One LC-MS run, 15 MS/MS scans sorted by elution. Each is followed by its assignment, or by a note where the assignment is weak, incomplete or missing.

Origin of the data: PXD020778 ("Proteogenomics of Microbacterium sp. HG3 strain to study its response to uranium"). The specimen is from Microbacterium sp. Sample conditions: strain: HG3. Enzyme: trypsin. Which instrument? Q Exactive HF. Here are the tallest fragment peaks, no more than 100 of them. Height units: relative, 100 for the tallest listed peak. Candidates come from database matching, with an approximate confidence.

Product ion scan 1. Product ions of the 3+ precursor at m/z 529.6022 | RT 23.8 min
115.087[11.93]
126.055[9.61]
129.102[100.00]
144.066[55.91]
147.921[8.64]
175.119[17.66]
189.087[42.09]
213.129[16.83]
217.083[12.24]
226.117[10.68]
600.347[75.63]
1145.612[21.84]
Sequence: DTPQSSGWKPISQR [fairly confident, 90%]
Peak annotations:
175.119,y1
189.087,a2
217.083,b2
226.117,internal PQ
600.347,y5
1145.612,y10

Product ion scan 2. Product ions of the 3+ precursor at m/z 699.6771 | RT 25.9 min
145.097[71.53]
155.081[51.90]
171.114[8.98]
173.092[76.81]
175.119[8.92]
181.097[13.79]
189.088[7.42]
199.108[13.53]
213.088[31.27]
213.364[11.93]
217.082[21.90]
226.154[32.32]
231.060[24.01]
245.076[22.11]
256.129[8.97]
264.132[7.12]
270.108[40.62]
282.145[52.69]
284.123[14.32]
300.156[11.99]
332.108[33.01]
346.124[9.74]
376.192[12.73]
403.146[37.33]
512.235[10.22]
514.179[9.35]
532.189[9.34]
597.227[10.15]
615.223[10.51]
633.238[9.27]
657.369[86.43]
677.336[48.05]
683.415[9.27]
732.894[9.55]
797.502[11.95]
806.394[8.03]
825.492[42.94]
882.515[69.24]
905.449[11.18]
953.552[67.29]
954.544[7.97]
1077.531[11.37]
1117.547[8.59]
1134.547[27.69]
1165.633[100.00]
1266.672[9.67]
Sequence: no reliable match
A peptide near this m/z would explain some peaks: ATDDQTPTTPDAPKPALGGSR (3+, m/z 699.35): b2 173.092, y1 175.119, y4 376.192, b4 403.146, y7 657.369, y9 882.515, y10 953.552, y12 1165.633, y13 1266.672

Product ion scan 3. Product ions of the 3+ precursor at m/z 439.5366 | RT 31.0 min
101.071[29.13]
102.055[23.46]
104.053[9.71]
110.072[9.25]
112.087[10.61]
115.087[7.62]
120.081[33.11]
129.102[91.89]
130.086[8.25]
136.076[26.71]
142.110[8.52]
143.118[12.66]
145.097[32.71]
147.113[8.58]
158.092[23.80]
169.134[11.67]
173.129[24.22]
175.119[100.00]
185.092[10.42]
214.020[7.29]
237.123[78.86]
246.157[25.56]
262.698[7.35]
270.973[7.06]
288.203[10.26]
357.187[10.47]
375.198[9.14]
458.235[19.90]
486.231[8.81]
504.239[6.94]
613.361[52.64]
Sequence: not identified

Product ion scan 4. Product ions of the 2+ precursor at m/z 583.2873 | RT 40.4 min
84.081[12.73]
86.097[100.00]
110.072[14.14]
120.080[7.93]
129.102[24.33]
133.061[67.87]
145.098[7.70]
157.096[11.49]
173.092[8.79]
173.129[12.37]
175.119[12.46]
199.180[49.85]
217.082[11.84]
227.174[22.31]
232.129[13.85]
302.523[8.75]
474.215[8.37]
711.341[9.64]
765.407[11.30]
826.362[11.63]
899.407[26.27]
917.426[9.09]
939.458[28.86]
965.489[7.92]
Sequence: no reliable match

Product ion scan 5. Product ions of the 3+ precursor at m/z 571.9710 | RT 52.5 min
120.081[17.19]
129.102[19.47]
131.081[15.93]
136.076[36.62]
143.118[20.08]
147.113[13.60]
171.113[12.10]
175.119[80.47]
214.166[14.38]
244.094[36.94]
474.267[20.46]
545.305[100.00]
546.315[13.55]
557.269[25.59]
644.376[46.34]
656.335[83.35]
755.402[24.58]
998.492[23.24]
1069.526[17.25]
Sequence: no peptide assigned
A peptide near this m/z would explain some peaks: GRDVEVVAGDAVAIADR (3+, m/z 571.64): y1 175.119, y4 474.267, y5 545.305, b5 557.269, y6 644.376, b6 656.335, b7 755.402, b10 998.492, b11 1069.526

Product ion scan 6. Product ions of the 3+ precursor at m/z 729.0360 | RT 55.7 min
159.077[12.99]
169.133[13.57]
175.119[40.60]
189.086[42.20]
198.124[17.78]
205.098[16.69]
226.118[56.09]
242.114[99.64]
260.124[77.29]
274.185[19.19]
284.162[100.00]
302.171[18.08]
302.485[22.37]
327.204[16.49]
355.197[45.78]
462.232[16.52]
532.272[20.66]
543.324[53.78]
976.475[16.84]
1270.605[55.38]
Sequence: TSLLGFAPQPSAHTTVDASER [fairly confident, 90%]
Peak annotations:
175.119,y1
189.086,b2
284.162,b3-18
302.171,b3
462.232,y4
1270.605,y12

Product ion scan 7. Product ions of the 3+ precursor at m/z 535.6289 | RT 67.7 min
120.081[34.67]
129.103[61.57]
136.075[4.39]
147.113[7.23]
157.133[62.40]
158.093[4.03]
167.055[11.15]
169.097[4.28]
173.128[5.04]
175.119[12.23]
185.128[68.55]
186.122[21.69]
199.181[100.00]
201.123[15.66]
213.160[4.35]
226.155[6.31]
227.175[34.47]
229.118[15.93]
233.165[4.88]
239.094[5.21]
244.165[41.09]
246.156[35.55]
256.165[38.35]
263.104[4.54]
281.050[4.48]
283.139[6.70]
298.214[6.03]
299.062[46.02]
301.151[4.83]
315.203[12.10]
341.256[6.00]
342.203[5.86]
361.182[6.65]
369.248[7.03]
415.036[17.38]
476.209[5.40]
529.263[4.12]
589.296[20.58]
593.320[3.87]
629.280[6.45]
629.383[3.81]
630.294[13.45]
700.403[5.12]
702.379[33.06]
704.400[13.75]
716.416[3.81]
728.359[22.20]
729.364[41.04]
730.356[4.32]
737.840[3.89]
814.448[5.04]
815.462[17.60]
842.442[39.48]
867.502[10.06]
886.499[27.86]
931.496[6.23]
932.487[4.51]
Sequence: ILFDGKDLLQM(+15.99)APK [doubtful, 30%] / IAAILRDESFKEGR [doubtful, 30%]
Different peptides fit this precursor.
Peak annotations under the best match:
120.081,immonium F
129.103,y1-18
147.113,y1
199.181,a2
226.155,y2-18
227.175,b2
244.165,y2
301.151,internal DGK
315.203,y3
342.203,internal DLL
931.496,y8

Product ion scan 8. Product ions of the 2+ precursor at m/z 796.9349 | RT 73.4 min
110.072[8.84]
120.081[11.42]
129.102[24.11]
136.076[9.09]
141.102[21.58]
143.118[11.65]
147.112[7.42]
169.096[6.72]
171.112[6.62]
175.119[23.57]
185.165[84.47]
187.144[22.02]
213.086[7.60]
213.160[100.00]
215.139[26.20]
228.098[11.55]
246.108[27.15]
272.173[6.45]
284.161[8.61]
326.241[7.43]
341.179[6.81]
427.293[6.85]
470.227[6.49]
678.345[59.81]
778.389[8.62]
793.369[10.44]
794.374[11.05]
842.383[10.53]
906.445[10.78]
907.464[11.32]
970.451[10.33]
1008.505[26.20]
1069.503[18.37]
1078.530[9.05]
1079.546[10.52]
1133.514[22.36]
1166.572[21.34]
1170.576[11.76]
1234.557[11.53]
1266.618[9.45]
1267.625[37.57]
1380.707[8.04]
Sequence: VIITSATIDPESFAK as its M+1 isotope [fairly confident, 90%]
Peak annotations:
120.081,immonium F
129.102,y1-18
147.112,y1
185.165,a2
187.144,internal IT-28
213.086,internal DP
213.160,b2
215.139,internal IT
326.241,b3
427.293,b4
678.345,y6
793.369,y7
794.374,y7 13C
906.445,y8
1078.530,y10
1266.618,y12
1267.625,y12 13C

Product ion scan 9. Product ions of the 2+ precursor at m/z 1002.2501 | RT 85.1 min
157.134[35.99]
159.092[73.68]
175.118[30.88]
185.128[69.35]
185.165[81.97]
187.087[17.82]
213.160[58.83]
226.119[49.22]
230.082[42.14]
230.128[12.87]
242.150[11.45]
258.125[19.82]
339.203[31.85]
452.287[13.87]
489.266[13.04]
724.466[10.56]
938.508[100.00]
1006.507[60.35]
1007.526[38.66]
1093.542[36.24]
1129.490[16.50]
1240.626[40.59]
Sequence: no confident match

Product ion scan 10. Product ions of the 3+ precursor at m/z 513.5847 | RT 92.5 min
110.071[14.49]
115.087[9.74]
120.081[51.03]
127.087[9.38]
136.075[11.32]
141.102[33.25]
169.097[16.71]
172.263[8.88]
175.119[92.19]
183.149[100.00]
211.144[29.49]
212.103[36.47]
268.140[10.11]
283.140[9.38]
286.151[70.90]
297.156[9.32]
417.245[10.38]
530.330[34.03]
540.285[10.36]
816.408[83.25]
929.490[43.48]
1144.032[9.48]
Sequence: no reliable match

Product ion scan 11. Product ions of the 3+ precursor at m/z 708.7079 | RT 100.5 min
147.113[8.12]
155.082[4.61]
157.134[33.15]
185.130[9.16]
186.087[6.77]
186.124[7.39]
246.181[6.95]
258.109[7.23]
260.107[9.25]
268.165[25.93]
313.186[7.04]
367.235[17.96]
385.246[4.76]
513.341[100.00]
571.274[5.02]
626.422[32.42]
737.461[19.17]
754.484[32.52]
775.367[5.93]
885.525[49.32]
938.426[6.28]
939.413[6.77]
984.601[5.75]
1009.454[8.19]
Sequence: no confident match

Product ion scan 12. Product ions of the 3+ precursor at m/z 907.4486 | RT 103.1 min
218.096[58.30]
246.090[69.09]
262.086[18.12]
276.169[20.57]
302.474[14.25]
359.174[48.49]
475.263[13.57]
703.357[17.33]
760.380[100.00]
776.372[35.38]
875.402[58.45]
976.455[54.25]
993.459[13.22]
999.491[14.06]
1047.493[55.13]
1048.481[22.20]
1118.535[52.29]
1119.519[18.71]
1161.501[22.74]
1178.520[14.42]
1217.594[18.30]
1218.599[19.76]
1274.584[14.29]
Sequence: not identified
A peptide near this m/z would explain some peaks: NMITGAAQM(+15.99)DGAILVVAATDGPMAQTR (3+, m/z 907.11): b2 246.090, y2 276.169, b3 359.174, y4 475.263, y6 703.357, y7 760.380, y8 875.402, y9 976.455, y10 1047.493, y12 1217.594

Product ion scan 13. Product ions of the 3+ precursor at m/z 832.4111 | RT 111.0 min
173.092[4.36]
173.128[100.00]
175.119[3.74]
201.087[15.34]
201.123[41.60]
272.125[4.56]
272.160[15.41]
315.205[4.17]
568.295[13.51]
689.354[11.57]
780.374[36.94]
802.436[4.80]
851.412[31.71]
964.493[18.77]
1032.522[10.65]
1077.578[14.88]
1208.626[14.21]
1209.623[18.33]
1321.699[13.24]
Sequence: no reliable match
A peptide near this m/z would explain some peaks: TVAEATEWADVIMILAPDQHQR (3+, m/z 832.08): y1 175.119, b2 201.123, b3 272.160, y4 568.295, y6 780.374, y7 851.412, y8 964.493, y9 1077.578, y10 1208.626, y11 1321.699

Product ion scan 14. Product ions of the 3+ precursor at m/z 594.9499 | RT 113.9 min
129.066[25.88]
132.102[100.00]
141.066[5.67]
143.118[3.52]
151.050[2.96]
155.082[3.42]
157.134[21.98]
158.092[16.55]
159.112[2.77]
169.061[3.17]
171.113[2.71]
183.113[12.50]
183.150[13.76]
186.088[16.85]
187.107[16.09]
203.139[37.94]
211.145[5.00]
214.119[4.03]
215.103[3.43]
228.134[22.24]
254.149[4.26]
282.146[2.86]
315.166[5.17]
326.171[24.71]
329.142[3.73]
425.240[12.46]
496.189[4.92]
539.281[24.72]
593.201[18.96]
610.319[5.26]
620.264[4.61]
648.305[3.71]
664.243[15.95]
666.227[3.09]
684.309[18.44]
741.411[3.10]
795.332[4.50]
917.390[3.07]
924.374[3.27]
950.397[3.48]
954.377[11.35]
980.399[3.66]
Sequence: not identified

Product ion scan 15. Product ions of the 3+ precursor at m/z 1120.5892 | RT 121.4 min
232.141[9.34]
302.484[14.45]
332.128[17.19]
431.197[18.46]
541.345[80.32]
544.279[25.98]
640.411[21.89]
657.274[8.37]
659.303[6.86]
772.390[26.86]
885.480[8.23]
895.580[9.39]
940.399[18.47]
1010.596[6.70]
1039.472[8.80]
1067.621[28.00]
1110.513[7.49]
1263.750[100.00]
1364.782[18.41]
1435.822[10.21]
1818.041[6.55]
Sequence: unknown
A peptide near this m/z would explain some peaks: AMEVLIDLPGASTENPADVATPVGDAALVPLVGR (3+, m/z 1120.25): y2 232.141, b3 332.128, b4 431.197, y5 541.345, b5 544.279, y6 640.411, b7 772.390, b8 885.480, y10 1010.596, y11 1067.621, y13 1263.750, y14 1364.782, y15 1435.822